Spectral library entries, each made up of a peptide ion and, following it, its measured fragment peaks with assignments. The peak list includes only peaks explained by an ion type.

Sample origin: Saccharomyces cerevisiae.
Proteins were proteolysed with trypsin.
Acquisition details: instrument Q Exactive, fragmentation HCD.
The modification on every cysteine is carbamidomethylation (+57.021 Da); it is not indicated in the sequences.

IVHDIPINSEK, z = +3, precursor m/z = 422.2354
```
102.056   1039 imm E
110.072   1332 imm H
129.103   7675 y1-18
130.087   2571 y1-17
147.113   10000 y1
185.165   846 a2
202.082   1169 internal NS
228.135   804 internal IN
233.126   1294 b4^2+
253.093   3536 internal HD
258.145   963 y2-18
325.187   875 internal PIN
338.195   3247 b6^2+
344.187   3719 y6^2+
350.220   781 b3
352.162   774 internal VHD
363.186   1910 y3
366.179   1045 internal HDI
460.204   1599 y4-17
465.246   6797 b4
477.231   8963 y4
518.260   781 y9-17^2+
550.335   1162 a5
578.331   6858 b5
590.319   4071 y5
675.384   1208 b6
687.369   3410 y6
```
Match probability: 99%

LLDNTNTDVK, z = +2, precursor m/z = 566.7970
```
84.082   578 imm K-17
86.097   10000 imm L/I
129.102   764 y1-18
130.087   672 y1-17
147.113   865 y1
199.181   6899 a2
216.099   256 internal NT
227.176   2299 b2
246.182   860 y2
462.253   421 y4
557.799   310 precursor-18^2+
677.349   319 y6
791.386   706 y7
888.417   453 y8-18
889.397   296 y8-17
1019.496   768 y9
```
Match probability: 99%